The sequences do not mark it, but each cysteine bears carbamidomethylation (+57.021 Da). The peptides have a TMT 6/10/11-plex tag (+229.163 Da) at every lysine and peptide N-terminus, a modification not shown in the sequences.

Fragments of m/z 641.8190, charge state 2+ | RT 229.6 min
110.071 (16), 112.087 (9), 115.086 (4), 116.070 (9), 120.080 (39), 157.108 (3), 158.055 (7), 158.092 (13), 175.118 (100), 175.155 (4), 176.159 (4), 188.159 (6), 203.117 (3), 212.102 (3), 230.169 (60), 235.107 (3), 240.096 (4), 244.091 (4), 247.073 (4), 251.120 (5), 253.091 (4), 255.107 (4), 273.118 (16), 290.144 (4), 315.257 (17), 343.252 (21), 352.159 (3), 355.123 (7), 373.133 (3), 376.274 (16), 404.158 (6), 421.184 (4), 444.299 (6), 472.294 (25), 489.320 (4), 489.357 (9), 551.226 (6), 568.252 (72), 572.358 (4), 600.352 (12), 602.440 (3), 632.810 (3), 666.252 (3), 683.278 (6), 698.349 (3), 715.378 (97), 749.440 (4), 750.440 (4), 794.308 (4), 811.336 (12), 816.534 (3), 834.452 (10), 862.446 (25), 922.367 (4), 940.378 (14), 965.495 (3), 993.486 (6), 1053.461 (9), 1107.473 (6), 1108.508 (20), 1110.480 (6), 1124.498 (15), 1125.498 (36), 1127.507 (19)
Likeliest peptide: LEQDFMDR 99%
Modified residues: only the fixed ones
Matched intensity: 75%
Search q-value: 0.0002
Labelled peaks:
y1	175.118
y2	290.144
y3	421.184
y4	568.252
y5	683.278
y6	811.336
y7	940.378
b1	343.252
b2	472.294
b3	600.352
b4	715.378
b5	862.446
b6	993.486
b7	1108.508
y1-18	157.108
y1-17	158.092
y2-17	273.118
y3-17	404.158
y4-17	551.226
y5-17	666.252
y6-17	794.308
y7-18	922.367
b4-17	698.349
a1	315.257
a2	444.299
a3	572.358
a5	834.452
a6	965.495
prec-18(2+)	632.810
int QD	244.091
int MD	247.073
int EQD-18	355.123
int EQD	373.133
Imm-R-17	112.087
Imm-F	120.080
whole tag	230.169

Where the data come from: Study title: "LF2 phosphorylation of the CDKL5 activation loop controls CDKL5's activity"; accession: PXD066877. The sample is from Chlamydomonas reinhardtii. enzyme=trypsin. Precursors were fragmented using HCD.